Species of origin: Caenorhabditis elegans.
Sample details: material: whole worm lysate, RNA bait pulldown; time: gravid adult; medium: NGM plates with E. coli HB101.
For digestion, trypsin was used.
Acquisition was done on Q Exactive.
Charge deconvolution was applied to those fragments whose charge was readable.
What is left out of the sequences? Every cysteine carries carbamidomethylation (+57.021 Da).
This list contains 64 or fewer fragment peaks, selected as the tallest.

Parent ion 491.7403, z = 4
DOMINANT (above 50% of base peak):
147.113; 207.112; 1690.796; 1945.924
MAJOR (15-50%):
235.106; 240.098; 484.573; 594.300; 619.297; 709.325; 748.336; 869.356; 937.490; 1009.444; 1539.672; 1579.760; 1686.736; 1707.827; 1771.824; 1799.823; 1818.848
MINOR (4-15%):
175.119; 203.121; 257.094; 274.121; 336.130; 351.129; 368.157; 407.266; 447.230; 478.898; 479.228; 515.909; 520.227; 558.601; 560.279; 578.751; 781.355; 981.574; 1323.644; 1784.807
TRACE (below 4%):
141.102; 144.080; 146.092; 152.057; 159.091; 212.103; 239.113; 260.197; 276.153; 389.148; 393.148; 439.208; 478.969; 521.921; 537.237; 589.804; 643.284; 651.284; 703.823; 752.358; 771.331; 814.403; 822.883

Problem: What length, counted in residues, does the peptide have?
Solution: 15 residues.

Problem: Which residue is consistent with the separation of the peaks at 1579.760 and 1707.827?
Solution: The separation is 128.067, consistent with glutamine (Q) at residue mass 128.059.

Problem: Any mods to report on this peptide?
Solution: Nope.

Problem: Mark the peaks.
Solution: y1 +K = 147.113 | y2 +L = 260.197 | y3 +F = 407.266 | y7 = 937.490 | y10 +RDD = 1323.644 | y11(3+) +Q = 484.573 | y12 +Q = 1579.760 | y13 +Q = 1707.827 | y13-17 = 1690.796 | y14-17 = 1818.848 | b2-18 = 239.113 | b2-17 = 240.098 | b3-17 = 368.157 | b8-18 = 1009.444 | b12-18 = 1539.672 | b13-18 = 1686.736 | b14-18 = 1799.823

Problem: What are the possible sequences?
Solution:
1) QQQQQRDDVCRDFLK (0.99)

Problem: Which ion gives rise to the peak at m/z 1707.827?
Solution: The peak at m/z 1707.827 comes from y13, that is, the last 13 residues (QQQRDDVCRDFLK), charge 1+.